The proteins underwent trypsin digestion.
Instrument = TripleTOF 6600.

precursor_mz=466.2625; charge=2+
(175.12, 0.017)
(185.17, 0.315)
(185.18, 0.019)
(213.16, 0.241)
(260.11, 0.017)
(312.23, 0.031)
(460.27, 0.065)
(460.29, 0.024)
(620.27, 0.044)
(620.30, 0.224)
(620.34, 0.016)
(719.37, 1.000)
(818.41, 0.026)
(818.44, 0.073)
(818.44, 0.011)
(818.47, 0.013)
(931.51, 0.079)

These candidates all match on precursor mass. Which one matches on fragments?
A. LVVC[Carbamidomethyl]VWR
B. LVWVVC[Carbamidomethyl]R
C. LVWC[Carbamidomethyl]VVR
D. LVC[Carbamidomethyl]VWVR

It is A, LVVC[Carbamidomethyl]VWR. A count of matched b and y ions gives 7 for A, 4 for B, 4 for C and 5 for D.

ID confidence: very high, 99%
Matched peaks:
175.12,y1
460.27,y3
620.30,y4
719.37,y5
818.44,y6
213.16,b2
312.23,b3
185.17,a2
931.51,p
260.11,int(VC[Carbamidomethyl])